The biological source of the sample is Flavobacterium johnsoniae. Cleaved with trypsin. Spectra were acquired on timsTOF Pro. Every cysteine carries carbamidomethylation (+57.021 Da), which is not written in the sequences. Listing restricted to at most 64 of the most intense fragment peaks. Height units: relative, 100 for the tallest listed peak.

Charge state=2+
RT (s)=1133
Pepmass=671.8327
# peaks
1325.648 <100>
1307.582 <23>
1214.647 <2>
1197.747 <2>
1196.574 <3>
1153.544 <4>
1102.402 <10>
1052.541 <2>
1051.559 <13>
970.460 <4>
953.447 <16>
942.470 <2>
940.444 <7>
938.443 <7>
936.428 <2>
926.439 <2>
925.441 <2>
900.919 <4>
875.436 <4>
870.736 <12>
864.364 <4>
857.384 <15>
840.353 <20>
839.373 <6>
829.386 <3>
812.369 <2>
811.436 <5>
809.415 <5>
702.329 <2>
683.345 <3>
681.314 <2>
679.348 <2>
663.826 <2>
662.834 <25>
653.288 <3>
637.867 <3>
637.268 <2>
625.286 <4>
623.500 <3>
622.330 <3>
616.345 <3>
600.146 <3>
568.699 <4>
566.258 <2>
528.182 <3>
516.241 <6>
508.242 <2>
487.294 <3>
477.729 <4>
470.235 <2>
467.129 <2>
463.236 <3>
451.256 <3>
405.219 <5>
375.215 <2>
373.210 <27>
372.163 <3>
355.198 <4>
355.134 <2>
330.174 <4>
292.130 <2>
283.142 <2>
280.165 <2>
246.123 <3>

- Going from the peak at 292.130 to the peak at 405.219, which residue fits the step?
  The residue matching the gap of 113.089 is leucine or isoleucine (L/I), residue mass 113.084.

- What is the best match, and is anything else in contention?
  QYLEHGEIPEK
Conf.: almost certain, 99%
Competing matches: none

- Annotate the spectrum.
  292.13 = b2 | 355.20 = y3-H2O | 373.21 = y3 | 405.22 = b3 | 516.24 = b4-H2O | 662.83 = precursor-H2O++ | 809.42 = y7 | 829.39 = a7 | 839.37 = b7-H2O | 840.35 = b7-NH3 | 857.38 = b7 | 938.44 = y8 | 942.47 = a8 | 953.45 = b8-NH3 | 970.46 = b8 | 1051.56 = y9 | 1196.57 = b10

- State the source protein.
  LETM1-like protein (SAMN05444388_102318, A0A1M6XAK3), residues 158 to 168 (other genes whose proteins hold it: 1).

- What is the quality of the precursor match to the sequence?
  Calculated m/z: 671.8355; error: -4.2 ppm.